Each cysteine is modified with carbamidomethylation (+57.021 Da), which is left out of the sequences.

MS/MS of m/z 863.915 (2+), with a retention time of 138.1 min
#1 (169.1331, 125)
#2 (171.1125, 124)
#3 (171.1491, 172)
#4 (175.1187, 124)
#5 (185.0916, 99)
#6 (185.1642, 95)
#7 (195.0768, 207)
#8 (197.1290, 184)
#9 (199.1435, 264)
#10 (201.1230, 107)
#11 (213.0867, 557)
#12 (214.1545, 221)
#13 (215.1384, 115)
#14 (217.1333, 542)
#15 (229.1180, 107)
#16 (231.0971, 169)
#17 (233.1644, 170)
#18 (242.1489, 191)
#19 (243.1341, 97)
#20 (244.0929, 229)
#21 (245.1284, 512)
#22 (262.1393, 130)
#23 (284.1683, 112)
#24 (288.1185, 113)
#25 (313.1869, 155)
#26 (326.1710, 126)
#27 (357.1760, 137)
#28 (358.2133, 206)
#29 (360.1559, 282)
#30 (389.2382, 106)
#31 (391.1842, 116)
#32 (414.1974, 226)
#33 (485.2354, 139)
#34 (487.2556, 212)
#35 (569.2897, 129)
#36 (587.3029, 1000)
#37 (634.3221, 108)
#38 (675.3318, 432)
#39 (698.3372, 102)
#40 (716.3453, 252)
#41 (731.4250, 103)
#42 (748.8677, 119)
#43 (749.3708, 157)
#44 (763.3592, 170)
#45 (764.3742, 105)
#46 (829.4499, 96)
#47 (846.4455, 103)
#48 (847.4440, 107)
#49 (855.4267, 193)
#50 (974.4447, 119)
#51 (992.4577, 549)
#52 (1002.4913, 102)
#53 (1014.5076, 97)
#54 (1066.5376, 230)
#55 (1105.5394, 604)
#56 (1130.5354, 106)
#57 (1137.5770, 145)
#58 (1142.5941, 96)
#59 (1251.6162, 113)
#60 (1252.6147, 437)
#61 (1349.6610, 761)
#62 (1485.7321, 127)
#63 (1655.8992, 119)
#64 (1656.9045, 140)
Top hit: ETFPFLEFEPVEDK (very strong, 99%)
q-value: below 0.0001 | Organism: Aquifex aeolicus | Order not shown by the fragments: E1-T2, E7-F8, P10-V11, D13-K14
Matched peaks:
587.3029 y5
1349.6610 y11
1105.5394 y9
213.0867 b2-H2O
992.4577 y8
217.1333 internal FP-CO
245.1284 internal FP
1252.6147 y10
675.3318 y11++
360.1559 b3-H2O
716.3453 y6
487.2556 internal PFLE
358.2133 internal PFL
197.1290 internal PV
231.0971 b2
749.3708 y12++ iso1
262.1393 y2
569.2897 y5-H2O
326.1710 internal EPV
169.1331 internal PV-CO
974.4447 y8-H2O
748.8677 y12++
391.1842 y3
215.1384 internal LE-CO
634.3221 internal PFLEF
201.1230 internal VE-CO
229.1180 internal VE
698.3372 y6-H2O
243.1341 internal LE
Probably co-isolated: QIAYNAGYDGSVVLEK [z=2] - b2 242.1489, b3 313.1869, y3 389.2382, y7 731.4250, y10 1066.5376, y11 1137.5770, y12 1251.6162

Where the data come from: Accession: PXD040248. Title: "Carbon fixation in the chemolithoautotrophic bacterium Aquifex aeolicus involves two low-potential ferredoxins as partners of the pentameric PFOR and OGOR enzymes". Material from Aquifex aeolicus was analysed. For digestion, trypsin was used. Recorded with HCD fragmentation (instrument: Q Exactive).